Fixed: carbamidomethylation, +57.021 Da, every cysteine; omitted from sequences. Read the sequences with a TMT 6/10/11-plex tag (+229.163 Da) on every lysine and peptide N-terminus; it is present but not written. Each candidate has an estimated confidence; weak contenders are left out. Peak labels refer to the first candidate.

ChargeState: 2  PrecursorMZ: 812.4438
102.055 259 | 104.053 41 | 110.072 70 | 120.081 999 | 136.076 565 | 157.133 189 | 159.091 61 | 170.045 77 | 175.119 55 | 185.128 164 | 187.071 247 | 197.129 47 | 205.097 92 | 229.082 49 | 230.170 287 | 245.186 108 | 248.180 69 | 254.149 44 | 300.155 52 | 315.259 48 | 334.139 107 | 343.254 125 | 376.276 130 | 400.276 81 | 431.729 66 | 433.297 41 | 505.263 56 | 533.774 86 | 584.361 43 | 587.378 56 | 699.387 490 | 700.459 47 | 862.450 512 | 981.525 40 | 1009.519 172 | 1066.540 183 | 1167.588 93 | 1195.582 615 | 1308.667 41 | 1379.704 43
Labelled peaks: 245.186 y2, 343.254 b1, 400.276 b2, 584.361 b4, 699.387 b5, 862.450 b6, 1009.519 b7, 1066.540 b8, 1195.582 b9, 1308.667 b10, 1379.704 b11, 315.259 a1, 981.525 a7, 1167.588 a9, 157.133 internal IA-CO, 185.128 internal IA, 187.071 internal GE, 205.097 internal FG, 300.155 internal GEI, 334.139 internal FGE, 102.055 E immonium, 120.081 F immonium, 136.076 Y immonium, 230.170 whole tag
Putative peptide: LGPSDYFGEIALL
Estimated probability: 0.99
Alternatives: -
Elemental formula: C74[13C]4H119N14[15N]O22 | Calculated monoisotopic mass: 1622.8759 Da | Precursor error: -1.7 ppm | Cleavages seen: 10 of 12 | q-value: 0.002 | Stretches of unproven order: P3-S4

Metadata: Material from Oreochromis niloticus niloticus was analysed. Conditions of this sample: fraction: 10. Proteolytic enzyme: trypsin. Mass spectrometer: Q Exactive. Fragmentation method: HCD.